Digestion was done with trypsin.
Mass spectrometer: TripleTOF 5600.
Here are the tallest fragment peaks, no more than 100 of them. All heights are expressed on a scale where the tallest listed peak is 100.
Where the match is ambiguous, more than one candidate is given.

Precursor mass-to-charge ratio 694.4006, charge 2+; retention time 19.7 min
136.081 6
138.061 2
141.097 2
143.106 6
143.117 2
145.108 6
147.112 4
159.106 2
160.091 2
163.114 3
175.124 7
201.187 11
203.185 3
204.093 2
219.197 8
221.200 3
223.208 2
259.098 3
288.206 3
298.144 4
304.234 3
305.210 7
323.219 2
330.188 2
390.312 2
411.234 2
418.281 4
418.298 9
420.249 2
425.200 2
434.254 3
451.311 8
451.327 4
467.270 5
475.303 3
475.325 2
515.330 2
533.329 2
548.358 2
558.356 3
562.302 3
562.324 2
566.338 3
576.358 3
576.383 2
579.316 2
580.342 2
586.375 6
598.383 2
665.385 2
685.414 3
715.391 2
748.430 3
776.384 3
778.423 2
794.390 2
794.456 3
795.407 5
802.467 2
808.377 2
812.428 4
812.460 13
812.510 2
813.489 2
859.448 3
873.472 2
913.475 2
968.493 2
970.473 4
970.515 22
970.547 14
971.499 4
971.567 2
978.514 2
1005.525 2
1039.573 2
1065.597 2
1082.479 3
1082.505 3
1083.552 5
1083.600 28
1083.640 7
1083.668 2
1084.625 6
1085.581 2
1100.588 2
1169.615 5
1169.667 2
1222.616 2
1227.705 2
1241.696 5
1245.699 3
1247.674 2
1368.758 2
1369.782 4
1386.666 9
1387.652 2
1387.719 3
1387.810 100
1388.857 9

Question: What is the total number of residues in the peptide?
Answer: The peptide has 10 residues.

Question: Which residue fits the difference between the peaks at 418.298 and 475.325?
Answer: The residue matching the gap of 57.027 is glycine (G), residue mass 57.021.

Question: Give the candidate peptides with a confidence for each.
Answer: [iTRAQ8plex]-IGTPEALNLR [98%]

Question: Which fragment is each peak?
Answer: 1083.600 = b8-NH3 | 970.547 = y9 | 812.460 = y7 | 418.298 = b1 | 586.375 = y5 | 558.356 = b3-H2O | 685.414 = p-H2O 2+ | 576.358 = b3 | 288.206 = y2 | 794.456 = y7-H2O | 390.312 = a1 | 802.467 = b5 | 515.330 = y4 | 475.325 = b2

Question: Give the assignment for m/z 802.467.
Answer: m/z 802.467 is labelled b5, which refers to the first 5 residues (IGTPE), charge 1+.